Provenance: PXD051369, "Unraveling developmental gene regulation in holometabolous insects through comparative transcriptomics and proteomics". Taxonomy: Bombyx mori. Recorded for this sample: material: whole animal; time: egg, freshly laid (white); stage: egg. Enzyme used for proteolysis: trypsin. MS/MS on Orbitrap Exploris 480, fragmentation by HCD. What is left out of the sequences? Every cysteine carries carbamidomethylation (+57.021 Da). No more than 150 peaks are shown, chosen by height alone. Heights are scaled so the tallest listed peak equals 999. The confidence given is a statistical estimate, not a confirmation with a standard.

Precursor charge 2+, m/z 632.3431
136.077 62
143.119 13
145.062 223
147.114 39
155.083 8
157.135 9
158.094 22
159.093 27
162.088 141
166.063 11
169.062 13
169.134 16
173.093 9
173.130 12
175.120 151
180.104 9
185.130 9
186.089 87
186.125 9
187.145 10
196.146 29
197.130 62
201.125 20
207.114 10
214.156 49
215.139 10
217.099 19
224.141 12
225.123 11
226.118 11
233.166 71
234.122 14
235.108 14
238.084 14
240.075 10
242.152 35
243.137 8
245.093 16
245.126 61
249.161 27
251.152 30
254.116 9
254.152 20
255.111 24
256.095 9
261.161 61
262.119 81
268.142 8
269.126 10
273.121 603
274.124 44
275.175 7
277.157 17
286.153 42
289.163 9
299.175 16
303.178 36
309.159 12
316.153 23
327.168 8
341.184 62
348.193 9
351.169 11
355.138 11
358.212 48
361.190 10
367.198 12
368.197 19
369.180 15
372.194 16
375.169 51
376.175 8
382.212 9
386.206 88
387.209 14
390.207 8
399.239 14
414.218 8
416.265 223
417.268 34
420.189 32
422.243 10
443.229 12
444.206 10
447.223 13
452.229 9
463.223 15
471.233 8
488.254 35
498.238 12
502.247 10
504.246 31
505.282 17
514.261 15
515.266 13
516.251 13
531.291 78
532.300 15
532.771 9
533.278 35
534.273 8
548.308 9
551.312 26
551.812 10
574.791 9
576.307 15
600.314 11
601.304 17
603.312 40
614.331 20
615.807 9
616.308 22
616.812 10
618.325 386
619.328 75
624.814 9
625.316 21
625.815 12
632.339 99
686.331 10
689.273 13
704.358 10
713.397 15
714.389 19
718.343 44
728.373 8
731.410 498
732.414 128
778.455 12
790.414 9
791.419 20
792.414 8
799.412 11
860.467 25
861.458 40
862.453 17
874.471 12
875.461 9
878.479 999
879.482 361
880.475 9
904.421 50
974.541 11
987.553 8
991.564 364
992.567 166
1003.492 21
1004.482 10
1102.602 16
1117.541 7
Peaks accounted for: 175.120 [y1]; 303.178 [y2]; 416.265 [y3]; 531.291 [y4]; 618.325 [y5]; 731.410 [y6]; 878.479 [y7]; 991.564 [y8]; 145.062 [b2]; 273.121 [b3]; 386.206 [b4]; 533.278 [b5]; 158.094 [y1-NH3]; 286.153 [y2-NH3]; 399.239 [y3-NH3]; 514.261 [y4-NH3]; 600.314 [y5-H2O]; 601.304 [y5-NH3]; 713.397 [y6-H2O]; 714.389 [y6-NH3]; 860.467 [y7-H2O]; 861.458 [y7-NH3]; 974.541 [y8-NH3]; 1102.602 [y9-NH3]; 551.312 [y9-H2O²⁺]; 255.111 [b3-H2O]; 256.095 [b3-NH3]; 368.197 [b4-H2O]; 369.180 [b4-NH3]; 516.251 [b5-NH3]; 245.126 [a3]; 358.212 [a4]; 505.282 [a5]; 632.339 [p²⁺]; 173.130 [internal LS-CO]; 186.089 [internal GQ]; 201.125 [internal LS]; 214.156 [internal QI-CO]; 233.166 [internal IF-CO]; 242.152 [internal QI]; 261.161 [internal IF]; 299.175 [internal GQI]; 316.153 [internal LSD]; 348.193 [internal FLS]; 463.223 [internal FLSD]; 274.124 [b3 isotope]; 387.209 [b4 isotope]; 417.268 [y3 isotope]; 532.300 [y4 isotope]; 551.812 [y9-H2O²⁺ isotope]; 619.328 [y5 isotope]; 732.414 [y6 isotope]; 879.482 [y7 isotope]; 992.567 [y8 isotope]
Best hit: SGQIFLSDLQR [confident, 99%]
Elemental formula: C55H90N16O18
Mass error: +7.7 ppm
Explained intensity: 76%
Bonds covered: 9 of 10
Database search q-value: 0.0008